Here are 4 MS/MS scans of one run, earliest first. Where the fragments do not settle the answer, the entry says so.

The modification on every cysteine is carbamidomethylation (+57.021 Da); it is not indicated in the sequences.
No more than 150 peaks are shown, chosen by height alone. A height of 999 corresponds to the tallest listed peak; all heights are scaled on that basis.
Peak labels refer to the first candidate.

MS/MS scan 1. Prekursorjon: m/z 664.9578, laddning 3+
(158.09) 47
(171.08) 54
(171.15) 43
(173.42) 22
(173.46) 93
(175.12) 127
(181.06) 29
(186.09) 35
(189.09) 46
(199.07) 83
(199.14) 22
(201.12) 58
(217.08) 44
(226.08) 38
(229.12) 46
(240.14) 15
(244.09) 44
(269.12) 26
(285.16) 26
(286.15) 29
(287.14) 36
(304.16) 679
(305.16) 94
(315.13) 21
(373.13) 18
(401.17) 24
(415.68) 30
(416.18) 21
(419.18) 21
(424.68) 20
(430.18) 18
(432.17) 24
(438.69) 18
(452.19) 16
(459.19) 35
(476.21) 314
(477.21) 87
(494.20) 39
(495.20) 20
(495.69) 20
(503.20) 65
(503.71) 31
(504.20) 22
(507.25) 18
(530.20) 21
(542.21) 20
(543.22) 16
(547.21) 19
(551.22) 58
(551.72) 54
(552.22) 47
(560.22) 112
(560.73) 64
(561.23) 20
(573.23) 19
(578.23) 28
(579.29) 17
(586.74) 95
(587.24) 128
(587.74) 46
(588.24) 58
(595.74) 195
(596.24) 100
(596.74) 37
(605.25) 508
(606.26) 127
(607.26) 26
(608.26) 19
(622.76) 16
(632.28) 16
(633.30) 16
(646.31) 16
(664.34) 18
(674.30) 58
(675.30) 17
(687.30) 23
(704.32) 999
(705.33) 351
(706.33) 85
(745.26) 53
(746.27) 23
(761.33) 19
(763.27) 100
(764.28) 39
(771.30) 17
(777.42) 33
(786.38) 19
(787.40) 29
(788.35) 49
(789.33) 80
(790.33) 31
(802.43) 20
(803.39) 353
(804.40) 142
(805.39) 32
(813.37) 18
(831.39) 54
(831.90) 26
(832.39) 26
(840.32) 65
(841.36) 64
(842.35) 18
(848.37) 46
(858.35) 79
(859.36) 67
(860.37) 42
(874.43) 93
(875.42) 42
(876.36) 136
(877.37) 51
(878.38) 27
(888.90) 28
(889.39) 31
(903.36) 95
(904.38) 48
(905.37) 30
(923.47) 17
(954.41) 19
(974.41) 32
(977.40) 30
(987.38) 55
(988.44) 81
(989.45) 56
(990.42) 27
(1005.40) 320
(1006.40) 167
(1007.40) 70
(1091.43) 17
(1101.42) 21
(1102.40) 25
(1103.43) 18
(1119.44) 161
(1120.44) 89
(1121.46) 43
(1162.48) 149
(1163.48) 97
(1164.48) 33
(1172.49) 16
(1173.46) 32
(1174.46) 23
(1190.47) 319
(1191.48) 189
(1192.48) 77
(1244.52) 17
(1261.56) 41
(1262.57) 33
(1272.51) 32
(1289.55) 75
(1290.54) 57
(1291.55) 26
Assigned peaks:
m/z 175.12: y1 +R
m/z 304.16: y2 +E
m/z 419.18: y3 +D
m/z 476.21: y4 +G
m/z 605.25: y5 +E
m/z 704.32: y6 +V
m/z 803.39: y7 +V
m/z 874.43: y8 +A
m/z 831.39: y14++
m/z 888.90: y15++ +D
m/z 217.08: b2 +[Acetyl]-SS
m/z 763.27: b6
m/z 876.36: b7 +L
m/z 438.69: b7++
m/z 1005.40: b8 +E
m/z 503.20: b8++
m/z 1119.44: b9 +N
m/z 560.22: b9++
m/z 1190.47: b10 +A
m/z 595.74: b10++
m/z 1289.55: b11 +V
m/z 158.09: y1-NH3
m/z 286.15: y2-H2O
m/z 287.14: y2-NH3
m/z 401.17: y3-H2O
m/z 459.19: y4-NH3
m/z 587.24: y5-H2O
m/z 588.24: y5-NH3
m/z 687.30: y6-NH3
m/z 199.07: b2-H2O
m/z 745.26: b6-H2O
m/z 373.13: b6-H2O++
m/z 858.35: b7-H2O
m/z 987.38: b8-H2O
m/z 494.20: b8-H2O++
m/z 1101.42: b9-H2O
m/z 1102.40: b9-NH3
m/z 551.22: b9-H2O++
m/z 1173.46: b10-NH3
m/z 586.74: b10-H2O++
m/z 1272.51: b11-NH3
m/z 189.09: a2
m/z 977.40: a8
m/z 1162.48: a10
m/z 1261.56: a11
m/z 186.09: int NA
m/z 201.12: int DL-CO
m/z 226.08: int EN-H2O
m/z 229.12: int DL
m/z 244.09: int EN
m/z 285.16: int NAV
m/z 315.13: int ENA
m/z 305.16: y2 iso1
m/z 477.21: y4 iso1
m/z 503.71: b8++ iso1
m/z 504.20: b8++ iso2
m/z 551.72: b9-H2O++ iso1
m/z 552.22: b9-H2O++ iso2
m/z 560.73: b9++ iso1
m/z 561.23: b9++ iso2
m/z 596.24: b10++ iso1
m/z 596.74: b10++ iso2
m/z 606.26: y5 iso1
m/z 607.26: y5 iso2
m/z 608.26: y5 iso3
m/z 705.33: y6 iso1
m/z 706.33: y6 iso2
m/z 746.27: b6-H2O iso1
m/z 764.28: b6 iso1
m/z 804.40: y7 iso1
m/z 805.39: y7 iso2
m/z 1006.40: b8 iso1
m/z 1007.40: b8 iso2
m/z 1120.44: b9 iso1
m/z 1163.48: a10 iso1
m/z 1164.48: a10 iso2
m/z 1174.46: b10-NH3 iso1
m/z 1191.48: b10 iso1
m/z 1192.48: b10 iso2
m/z 1290.54: b11 iso1
m/z 1291.55: b11 iso2
Likeliest peptide: [Acetyl]-SSDCRDLENAVVEGDER, fairly high, 85%
Modifications: acetylation on the N-terminus; Precursor error: +1.3 ppm; Backbone bonds with an ion: 13 of 16; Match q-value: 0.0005

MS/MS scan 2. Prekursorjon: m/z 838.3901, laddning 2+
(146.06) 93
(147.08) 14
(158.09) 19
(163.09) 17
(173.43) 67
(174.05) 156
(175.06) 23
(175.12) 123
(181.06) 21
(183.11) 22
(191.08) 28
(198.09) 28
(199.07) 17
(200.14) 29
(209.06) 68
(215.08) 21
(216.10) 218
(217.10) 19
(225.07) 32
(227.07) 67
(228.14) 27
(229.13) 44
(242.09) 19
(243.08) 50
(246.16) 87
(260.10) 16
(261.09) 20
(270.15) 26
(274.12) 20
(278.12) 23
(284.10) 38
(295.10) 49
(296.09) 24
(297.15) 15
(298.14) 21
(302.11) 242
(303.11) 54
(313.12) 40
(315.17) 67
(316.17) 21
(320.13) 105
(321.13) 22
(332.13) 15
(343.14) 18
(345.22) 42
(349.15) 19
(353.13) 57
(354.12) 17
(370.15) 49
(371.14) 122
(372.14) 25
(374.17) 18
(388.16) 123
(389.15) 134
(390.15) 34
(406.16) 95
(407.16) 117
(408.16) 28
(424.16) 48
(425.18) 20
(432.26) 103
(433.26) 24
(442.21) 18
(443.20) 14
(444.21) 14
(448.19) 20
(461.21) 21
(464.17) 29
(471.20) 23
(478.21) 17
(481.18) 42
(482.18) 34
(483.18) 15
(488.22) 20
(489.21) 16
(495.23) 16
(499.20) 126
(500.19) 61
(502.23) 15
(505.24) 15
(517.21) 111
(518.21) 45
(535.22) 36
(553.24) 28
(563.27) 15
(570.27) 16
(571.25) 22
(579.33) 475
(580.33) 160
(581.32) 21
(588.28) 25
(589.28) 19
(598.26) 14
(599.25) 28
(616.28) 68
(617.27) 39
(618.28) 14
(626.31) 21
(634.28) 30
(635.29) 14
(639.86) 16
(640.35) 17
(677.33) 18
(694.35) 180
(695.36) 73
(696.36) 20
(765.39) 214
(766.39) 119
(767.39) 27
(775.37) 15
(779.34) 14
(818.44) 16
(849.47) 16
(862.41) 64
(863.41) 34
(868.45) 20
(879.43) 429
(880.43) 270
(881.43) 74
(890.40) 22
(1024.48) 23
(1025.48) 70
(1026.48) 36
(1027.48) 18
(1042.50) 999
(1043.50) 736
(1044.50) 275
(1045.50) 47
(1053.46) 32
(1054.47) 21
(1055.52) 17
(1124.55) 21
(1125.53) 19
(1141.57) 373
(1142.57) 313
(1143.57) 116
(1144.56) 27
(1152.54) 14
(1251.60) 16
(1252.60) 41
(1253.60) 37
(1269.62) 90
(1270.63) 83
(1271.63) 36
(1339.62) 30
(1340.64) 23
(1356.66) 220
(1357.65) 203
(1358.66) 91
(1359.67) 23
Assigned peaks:
m/z 175.12: y1 +R
m/z 246.16: y2 +A
m/z 345.22: y3 +V
m/z 432.26: y4 +S
m/z 579.33: y5 +F
m/z 694.35: y6 +D
m/z 765.39: y7 +A
m/z 879.43: y8 +N
m/z 1042.50: y9 +Y
m/z 1141.57: y10 +V
m/z 1269.62: y11 +Q
m/z 1356.66: y12 +S
m/z 320.13: b2 +EW[Trp->Kynurenin]
m/z 407.16: b3 +S
m/z 535.22: b4 +Q
m/z 634.28: b5 +V
m/z 158.09: y1-NH3
m/z 677.33: y6-NH3
m/z 862.41: y8-NH3
m/z 1025.48: y9-NH3
m/z 1124.55: y10-NH3
m/z 1251.60: y11-H2O
m/z 1252.60: y11-NH3
m/z 626.31: y11-H2O++
m/z 302.11: b2-H2O
m/z 389.15: b3-H2O
m/z 517.21: b4-H2O
m/z 616.28: b5-H2O
m/z 779.34: b6-H2O
m/z 198.09: int SQ-H2O
m/z 200.14: int QV-CO
m/z 216.10: int SQ
m/z 228.14: int QV
m/z 260.10: int W[Trp->Kynurenin]S-H2O
m/z 278.12: int W[Trp->Kynurenin]S
m/z 297.15: int SQV-H2O
m/z 315.17: int SQV
m/z 349.15: int YNA
m/z 505.24: int W[Trp->Kynurenin]SQV
m/z 217.10: int SQ iso1
m/z 321.13: b2 iso1
m/z 390.15: b3-H2O iso1
m/z 408.16: b3 iso1
m/z 518.21: b4-H2O iso1
m/z 580.33: y5 iso1
m/z 617.27: b5-H2O iso1
m/z 618.28: b5-H2O iso2
m/z 635.29: b5 iso1
m/z 695.36: y6 iso1
m/z 696.36: y6 iso2
m/z 766.39: y7 iso1
m/z 767.39: y7 iso2
m/z 863.41: y8-NH3 iso1
m/z 880.43: y8 iso1
m/z 881.43: y8 iso2
m/z 1026.48: y9-NH3 iso1
m/z 1027.48: y9-NH3 iso2
m/z 1043.50: y9 iso1
m/z 1044.50: y9 iso2
m/z 1045.50: y9 iso3
m/z 1142.57: y10 iso1
m/z 1143.57: y10 iso2
m/z 1144.56: y10 iso3
m/z 1253.60: y11-NH3 iso1
m/z 1270.63: y11 iso1
m/z 1271.63: y11 iso2
m/z 1357.65: y12 iso1
m/z 1358.66: y12 iso2
m/z 1359.67: y12 iso3
Likeliest peptide: EW[Trp->Kynurenin]SQVYNADFSVAR, fairly high, 90%
Modifications: oxidation to kynurenine on W2; Precursor error: +1.1 ppm; Backbone bonds with an ion: 12 of 13; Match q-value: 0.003

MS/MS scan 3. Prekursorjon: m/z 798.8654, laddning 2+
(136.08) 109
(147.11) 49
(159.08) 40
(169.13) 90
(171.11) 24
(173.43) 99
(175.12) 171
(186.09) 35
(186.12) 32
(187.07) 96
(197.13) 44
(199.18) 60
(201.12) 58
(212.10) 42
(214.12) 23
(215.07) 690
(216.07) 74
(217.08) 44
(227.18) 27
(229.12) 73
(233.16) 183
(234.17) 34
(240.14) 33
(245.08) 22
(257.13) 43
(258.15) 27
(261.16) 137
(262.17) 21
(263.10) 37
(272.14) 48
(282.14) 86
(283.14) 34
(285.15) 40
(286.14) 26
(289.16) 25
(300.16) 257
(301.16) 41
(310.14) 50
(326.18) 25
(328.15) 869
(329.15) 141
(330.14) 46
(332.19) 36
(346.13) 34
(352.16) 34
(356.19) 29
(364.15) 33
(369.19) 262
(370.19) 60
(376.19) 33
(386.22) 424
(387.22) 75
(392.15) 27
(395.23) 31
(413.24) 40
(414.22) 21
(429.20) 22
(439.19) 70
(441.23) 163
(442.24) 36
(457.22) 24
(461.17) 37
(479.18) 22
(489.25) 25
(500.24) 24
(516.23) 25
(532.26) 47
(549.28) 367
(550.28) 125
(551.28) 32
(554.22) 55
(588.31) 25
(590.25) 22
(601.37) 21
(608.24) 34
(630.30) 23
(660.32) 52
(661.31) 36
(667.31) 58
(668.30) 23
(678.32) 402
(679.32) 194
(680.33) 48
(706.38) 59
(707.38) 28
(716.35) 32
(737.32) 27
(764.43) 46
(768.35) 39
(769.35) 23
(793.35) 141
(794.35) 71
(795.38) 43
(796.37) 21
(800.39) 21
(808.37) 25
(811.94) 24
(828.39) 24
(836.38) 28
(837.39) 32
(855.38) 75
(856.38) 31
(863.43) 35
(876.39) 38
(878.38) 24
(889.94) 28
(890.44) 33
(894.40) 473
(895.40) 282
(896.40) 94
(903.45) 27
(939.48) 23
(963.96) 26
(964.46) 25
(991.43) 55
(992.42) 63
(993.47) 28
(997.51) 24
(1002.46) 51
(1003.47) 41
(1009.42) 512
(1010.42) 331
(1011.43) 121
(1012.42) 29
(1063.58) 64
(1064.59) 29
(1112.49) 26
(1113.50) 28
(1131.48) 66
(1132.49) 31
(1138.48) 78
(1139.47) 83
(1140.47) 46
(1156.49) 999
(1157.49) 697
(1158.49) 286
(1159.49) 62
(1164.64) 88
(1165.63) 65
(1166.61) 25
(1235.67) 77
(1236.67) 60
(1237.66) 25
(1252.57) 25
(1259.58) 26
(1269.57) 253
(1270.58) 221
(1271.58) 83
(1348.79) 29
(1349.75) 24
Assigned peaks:
m/z 175.12: y1 +R
m/z 289.16: y2 +N
m/z 386.22: y3 +P
m/z 549.28: y4 +Y
m/z 678.32: y5 +E
m/z 793.35: y6 +D
m/z 894.40: y7 +T
m/z 1009.42: y8 +D
m/z 1156.49: y9 +F
m/z 1269.57: y10 +I
m/z 215.07: b2 +[Acetyl]-GD
m/z 328.15: b3 +I
m/z 441.23: b4 +I
m/z 588.31: b5 +F
m/z 272.14: y2-NH3
m/z 369.19: y3-NH3
m/z 660.32: y5-H2O
m/z 876.39: y7-H2O
m/z 439.19: y7-NH3++
m/z 1138.48: y9-H2O
m/z 1139.47: y9-NH3
m/z 310.14: b3-H2O
m/z 187.07: a2
m/z 300.16: a3
m/z 413.24: a4
m/z 199.18: int II-CO
m/z 201.12: int DI-CO
m/z 212.10: int PN
m/z 217.08: int DT
m/z 227.18: int II
m/z 229.12: int DI
m/z 233.16: int IF-CO
m/z 245.08: int DE
m/z 261.16: int IF
m/z 263.10: int FD
m/z 479.18: int FDTD
m/z 136.08: imm Y
m/z 216.07: b2 iso1
m/z 234.17: int IF-CO iso1
m/z 262.17: int IF iso1
m/z 301.16: a3 iso1
m/z 329.15: b3 iso1
m/z 370.19: y3-NH3 iso1
m/z 387.22: y3 iso1
m/z 442.24: b4 iso1
m/z 550.28: y4 iso1
m/z 551.28: y4 iso2
m/z 679.32: y5 iso1
m/z 680.33: y5 iso2
m/z 794.35: y6 iso1
m/z 895.40: y7 iso1
m/z 896.40: y7 iso2
m/z 1010.42: y8 iso1
m/z 1011.43: y8 iso2
m/z 1140.47: y9-NH3 iso1
m/z 1157.49: y9 iso1
m/z 1158.49: y9 iso2
m/z 1159.49: y9 iso3
m/z 1270.58: y10 iso1
m/z 1271.58: y10 iso2
Likeliest peptide: [Acetyl]-GDIIFDTDEYPNR, fairly high, 90%
Modifications: acetylation on the N-terminus; Precursor error: +3.7 ppm; Backbone bonds with an ion: 11 of 12; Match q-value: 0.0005

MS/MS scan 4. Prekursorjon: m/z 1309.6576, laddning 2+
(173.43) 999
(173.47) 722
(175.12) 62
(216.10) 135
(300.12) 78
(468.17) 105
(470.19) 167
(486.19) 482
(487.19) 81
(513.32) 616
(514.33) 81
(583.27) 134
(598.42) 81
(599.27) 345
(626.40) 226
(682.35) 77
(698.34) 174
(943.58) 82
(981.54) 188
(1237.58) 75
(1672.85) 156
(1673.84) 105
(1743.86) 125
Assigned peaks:
m/z 513.32: y5
m/z 626.40: y6 +L
m/z 943.58: y9 +GFI
m/z 300.12: b3 +[Acetyl]-AGE
m/z 486.19: b5 +AD
m/z 599.27: b6 +L
m/z 698.34: b7 +V
m/z 487.19: b5 iso1
Likeliest peptide: [Acetyl]-AGEADLVIAGGTESM[Oxidation]SGAGFILPGAIR, low, 40%

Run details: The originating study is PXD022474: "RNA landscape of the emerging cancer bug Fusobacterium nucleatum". The sample was sourced from Fusobacterium nucleatum subsp. nucleatum ATCC 23726. The study maps the RNA landscape of Fusobacterium nucleatum and tests the regulatory sRNA FoxI by proteomics. Total protein or outer membrane fractions were analysed from bacteria carrying an empty vector, a FoxI overexpression plasmid, or a plasmid expressing the mutant FoxI-3C, with a gel region of interest analysed. Recorded for this sample: strain: ATCC 23726. Digestion enzyme: trypsin. Instrument: Orbitrap Fusion (fragmentation by HCD).